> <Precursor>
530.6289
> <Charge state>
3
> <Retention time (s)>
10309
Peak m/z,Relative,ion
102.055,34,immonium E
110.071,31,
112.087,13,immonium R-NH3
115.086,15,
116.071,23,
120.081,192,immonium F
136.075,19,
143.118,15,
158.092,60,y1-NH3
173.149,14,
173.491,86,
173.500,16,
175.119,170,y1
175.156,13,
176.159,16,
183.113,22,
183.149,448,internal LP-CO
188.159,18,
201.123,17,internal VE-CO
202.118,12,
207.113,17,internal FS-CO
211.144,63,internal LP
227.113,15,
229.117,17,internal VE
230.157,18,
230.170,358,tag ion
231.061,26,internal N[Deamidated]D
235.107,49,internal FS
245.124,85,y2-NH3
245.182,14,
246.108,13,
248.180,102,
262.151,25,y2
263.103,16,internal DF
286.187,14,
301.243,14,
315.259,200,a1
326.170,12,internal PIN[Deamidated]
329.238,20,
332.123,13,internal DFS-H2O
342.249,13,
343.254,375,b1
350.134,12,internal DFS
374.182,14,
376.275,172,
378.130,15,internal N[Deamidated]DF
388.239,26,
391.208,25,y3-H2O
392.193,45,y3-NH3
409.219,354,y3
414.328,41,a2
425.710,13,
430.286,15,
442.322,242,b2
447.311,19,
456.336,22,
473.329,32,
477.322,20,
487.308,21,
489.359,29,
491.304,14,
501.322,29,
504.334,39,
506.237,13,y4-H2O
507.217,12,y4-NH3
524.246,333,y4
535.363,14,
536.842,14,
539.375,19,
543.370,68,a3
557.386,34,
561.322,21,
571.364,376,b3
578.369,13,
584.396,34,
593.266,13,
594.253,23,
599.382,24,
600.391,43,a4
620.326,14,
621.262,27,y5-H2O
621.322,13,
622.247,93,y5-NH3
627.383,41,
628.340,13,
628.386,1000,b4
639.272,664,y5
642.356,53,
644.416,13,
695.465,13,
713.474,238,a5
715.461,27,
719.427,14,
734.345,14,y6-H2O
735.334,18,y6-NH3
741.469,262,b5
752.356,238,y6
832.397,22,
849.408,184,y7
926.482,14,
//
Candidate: [TMT6plex]-IVEGLPIN[Deamidated]DFSR (prob. 99%)
Molecular formula: C69[13C]4H117N16[15N]O22
Theoretical neutral mass: 1588.8664 Da
Share of listed intensity explained: 82%
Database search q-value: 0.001
Order not shown by the fragments: none

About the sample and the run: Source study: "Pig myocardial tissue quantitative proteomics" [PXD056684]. This sample is of Sus scrofa domesticus origin. Experimental condition: strain: Large White; material: myocardial tissue. Digestion of the proteins employed trypsin. Instrument used: Orbitrap Fusion. Fragmentation used: HCD.